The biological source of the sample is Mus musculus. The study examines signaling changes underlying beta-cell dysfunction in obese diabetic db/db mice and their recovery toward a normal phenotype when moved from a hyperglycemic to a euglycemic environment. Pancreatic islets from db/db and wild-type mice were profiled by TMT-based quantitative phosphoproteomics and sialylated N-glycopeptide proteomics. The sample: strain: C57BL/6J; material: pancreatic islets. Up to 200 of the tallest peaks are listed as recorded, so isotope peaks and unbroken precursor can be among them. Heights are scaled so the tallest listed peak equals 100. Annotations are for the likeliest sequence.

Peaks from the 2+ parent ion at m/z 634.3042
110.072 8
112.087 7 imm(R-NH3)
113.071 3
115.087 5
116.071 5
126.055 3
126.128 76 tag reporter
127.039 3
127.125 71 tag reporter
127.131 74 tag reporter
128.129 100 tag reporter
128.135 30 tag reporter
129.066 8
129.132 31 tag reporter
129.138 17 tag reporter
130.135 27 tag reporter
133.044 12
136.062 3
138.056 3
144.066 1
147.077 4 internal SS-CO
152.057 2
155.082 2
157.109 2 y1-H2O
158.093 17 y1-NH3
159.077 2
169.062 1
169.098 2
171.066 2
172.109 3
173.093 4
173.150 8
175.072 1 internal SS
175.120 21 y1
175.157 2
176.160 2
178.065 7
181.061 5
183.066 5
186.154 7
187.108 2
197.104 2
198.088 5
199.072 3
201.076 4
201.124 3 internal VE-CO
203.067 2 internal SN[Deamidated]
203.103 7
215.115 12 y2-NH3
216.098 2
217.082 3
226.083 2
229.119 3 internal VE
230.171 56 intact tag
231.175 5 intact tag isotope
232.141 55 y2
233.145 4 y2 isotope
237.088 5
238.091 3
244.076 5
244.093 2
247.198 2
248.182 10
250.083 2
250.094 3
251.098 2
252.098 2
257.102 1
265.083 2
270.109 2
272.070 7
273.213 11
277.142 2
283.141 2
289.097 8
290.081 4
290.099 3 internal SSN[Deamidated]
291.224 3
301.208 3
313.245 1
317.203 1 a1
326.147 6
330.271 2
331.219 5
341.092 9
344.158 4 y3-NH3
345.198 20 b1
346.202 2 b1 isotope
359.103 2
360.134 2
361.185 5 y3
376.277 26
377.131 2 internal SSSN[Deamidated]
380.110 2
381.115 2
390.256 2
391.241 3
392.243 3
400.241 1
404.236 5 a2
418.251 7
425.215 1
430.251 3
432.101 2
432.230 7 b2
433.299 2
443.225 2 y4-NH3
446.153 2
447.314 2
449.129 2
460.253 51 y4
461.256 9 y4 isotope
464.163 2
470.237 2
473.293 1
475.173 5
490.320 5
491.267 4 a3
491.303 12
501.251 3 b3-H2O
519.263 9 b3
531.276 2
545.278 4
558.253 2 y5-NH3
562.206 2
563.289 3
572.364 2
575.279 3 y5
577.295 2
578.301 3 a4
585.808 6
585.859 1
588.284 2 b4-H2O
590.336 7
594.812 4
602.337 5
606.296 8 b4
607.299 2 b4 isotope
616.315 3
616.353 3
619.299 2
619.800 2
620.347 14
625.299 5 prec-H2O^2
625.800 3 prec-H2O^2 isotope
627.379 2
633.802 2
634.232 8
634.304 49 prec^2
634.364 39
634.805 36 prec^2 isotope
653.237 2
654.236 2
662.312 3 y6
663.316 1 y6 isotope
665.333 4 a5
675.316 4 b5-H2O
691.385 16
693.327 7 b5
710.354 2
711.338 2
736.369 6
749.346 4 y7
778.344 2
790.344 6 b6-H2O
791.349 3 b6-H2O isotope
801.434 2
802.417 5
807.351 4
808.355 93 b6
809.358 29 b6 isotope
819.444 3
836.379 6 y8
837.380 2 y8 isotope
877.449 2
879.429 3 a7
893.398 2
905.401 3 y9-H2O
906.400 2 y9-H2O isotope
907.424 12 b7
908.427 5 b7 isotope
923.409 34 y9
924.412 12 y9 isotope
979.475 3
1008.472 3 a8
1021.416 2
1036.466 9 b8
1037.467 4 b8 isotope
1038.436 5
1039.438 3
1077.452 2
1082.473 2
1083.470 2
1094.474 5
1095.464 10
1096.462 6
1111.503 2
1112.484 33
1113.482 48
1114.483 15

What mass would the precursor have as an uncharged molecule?
1266.594 Da, the result of (m/z minus 1.00728) times 2.

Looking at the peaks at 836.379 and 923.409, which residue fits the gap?
The peaks are 87.030 apart, matching serine (S) with residue mass 87.032.

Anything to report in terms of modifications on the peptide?
Yes, it carries a TMT 6/10/11-plex tag on the N-terminus, deamidation on N1 and deamidation on N6.

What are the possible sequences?
[TMT6plex]-N[Deamidated]SSSSN[Deamidated]VEGR
Match confidence: 99%
Not ruled out: none close

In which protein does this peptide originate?
Neuroendocrine convertase 1 (Pcsk1, P63239), residues 645 to 654.

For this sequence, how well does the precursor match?
The m/z calculates to 634.3018, so the error is +3.8 ppm.

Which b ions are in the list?
b1, b2, b3, b4, b5, b6, b7 and b8.